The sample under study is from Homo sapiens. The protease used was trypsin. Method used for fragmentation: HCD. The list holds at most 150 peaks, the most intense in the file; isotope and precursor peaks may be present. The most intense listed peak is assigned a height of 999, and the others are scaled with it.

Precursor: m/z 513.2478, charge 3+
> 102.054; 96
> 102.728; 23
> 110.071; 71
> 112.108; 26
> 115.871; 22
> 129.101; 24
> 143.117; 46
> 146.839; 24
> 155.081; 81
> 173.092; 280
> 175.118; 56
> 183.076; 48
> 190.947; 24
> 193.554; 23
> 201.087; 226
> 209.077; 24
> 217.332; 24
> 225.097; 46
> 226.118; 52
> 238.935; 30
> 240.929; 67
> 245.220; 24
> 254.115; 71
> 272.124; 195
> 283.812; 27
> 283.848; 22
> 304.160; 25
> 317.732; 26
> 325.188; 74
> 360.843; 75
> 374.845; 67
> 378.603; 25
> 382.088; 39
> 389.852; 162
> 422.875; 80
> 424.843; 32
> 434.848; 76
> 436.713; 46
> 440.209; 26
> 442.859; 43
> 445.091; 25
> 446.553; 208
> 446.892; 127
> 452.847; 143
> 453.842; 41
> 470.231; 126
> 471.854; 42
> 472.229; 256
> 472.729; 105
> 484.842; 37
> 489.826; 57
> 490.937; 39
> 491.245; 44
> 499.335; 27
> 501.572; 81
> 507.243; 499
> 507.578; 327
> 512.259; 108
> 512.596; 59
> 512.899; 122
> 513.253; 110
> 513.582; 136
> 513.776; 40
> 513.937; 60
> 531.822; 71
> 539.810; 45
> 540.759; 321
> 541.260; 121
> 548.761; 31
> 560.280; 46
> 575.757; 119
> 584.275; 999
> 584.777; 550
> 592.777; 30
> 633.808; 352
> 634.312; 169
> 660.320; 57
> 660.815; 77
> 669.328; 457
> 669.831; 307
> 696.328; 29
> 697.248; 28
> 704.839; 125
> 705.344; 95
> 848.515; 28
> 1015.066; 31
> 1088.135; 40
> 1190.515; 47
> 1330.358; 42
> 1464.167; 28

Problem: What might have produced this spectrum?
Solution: EAAVSHAGSMHRER
Confidence: 99%

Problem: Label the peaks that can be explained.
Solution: 584.275 -> y10^2; 584.777 -> y10^2 isotope; 507.243 -> precursor-H2O^3; 669.328 -> y12^2; 633.808 -> y11^2; 507.578 -> precursor-H2O^3 isotope; 540.759 -> y9^2; 669.831 -> y12^2 isotope; 173.092 -> a2; 472.229 -> y8^2; 201.087 -> b2; 446.553 -> y12^3; 272.124 -> b3; 634.312 -> y11^2 isotope; 446.892 -> y12^3 isotope; 470.231 -> y13^3; 704.839 -> y13^2; 541.260 -> y9^2 isotope; 575.757 -> y10-NH3^2; 472.729 -> y8^2 isotope; 102.054 -> a1; 705.344 -> y13^2 isotope; 422.875 -> y11^3; 660.815 -> y12-NH3^2; 254.115 -> b3-H2O; 110.071 -> immonium H; 660.320 -> y12-H2O^2; 175.118 -> y1; 183.076 -> b2-H2O; 225.097 -> int(SH); 436.713 -> y7^2; 696.328 -> y13-NH3^2; 440.209 -> b5-H2O; 304.160 -> y2